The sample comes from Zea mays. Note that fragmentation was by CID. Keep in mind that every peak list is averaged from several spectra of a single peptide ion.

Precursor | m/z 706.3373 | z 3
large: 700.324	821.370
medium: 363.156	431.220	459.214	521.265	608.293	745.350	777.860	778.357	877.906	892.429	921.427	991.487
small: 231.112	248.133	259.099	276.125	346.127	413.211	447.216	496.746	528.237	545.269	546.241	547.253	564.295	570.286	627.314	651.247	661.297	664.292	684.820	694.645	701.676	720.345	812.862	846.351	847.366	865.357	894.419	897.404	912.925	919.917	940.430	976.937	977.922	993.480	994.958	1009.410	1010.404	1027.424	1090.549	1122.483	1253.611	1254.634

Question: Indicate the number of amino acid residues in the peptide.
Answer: A total of 18 residues.

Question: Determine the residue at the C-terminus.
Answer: Lysine (K).

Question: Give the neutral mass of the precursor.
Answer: That works out to 2115.990 Da: (m/z − 1.00728) × 3.

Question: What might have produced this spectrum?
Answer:
- QFSISDADYVVFHSPYNK 99%

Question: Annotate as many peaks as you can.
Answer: 248.133 -> a2, 259.099 -> b2-17, 276.125 -> b2, 346.127 -> b3-17, 363.156 -> b3, 459.214 -> b4-17, 521.265 -> y4, 545.269 -> b5-18, 546.241 -> b5-17, 608.293 -> y5, 627.314 -> y10^2, 684.820 -> y11^2, 700.324 -> parent-18^3, 720.345 -> y12^2, 745.350 -> y6, 777.860 -> y13^2, 778.357 -> y13^2 iso1, 812.862 -> y14-17^2, 821.370 -> y14^2, 846.351 -> b8-18, 847.366 -> b15^2, 877.906 -> y15^2, 892.429 -> y7, 912.925 -> y16-17^2, 919.917 -> b16-18^2, 921.427 -> y16^2, 976.937 -> b17-18^2, 991.487 -> y8, 994.958 -> y17^2, 1009.410 -> b9-18, 1010.404 -> b9-17, 1027.424 -> b9, 1090.549 -> y9, 1253.611 -> y10, 1254.634 -> y10 iso1

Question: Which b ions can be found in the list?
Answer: b2, b3, b9 and b15.

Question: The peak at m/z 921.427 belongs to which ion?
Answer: The peak at m/z 921.427 is assigned to y16^2, which represents the last 16 residues (SISDADYVVFHSPYNK), charge 2+.

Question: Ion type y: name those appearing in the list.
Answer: y4, y5, y6, y7, y8, y9, y10, y11, y12, y13, y14, y15, y16 and y17.